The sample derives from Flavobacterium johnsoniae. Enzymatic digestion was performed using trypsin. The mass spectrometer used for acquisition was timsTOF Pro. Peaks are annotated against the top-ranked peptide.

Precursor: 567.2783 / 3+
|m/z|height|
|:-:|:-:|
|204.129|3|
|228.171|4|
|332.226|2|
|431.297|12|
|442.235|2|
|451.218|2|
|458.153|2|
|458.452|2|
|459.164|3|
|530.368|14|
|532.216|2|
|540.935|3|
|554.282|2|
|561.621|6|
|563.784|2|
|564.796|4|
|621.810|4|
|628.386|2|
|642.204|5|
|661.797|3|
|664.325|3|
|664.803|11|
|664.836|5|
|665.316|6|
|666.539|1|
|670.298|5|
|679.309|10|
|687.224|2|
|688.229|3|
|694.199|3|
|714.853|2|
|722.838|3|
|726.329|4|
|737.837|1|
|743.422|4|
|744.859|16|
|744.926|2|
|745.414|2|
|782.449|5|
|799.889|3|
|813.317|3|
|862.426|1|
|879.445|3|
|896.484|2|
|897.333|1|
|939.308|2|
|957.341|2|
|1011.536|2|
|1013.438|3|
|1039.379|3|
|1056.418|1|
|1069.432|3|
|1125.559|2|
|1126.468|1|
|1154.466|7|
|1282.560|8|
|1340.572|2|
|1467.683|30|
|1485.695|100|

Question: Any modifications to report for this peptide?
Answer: Negative.

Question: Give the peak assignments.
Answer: y_3 = 332.226, y_4 = 431.297, y_5 = 530.368, y_7 = 782.449, y_8 = 896.484, y_10 = 1125.559, y_12++ = 664.325, y_13++ = 714.853, y_14 = 1485.695, y_15++ = 799.889, y_10-H2O++ = 554.282, y_14-H2O = 1467.683, b_5-H2O = 442.235, int(VK) = 228.171

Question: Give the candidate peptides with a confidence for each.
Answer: TIGTSDDNNHDVVKGK
Conf.: 99%

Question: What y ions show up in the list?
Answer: y3, y4, y5, y7, y8, y10, y12, y13, y14 and y15.

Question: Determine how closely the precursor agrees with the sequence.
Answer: From the calculated m/z, 567.2797, an error of -2.5 ppm follows.

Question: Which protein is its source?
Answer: DUF1349 domain-containing protein (SAMN05444388_103156, A0A1M5KQV8), residues 162 to 177.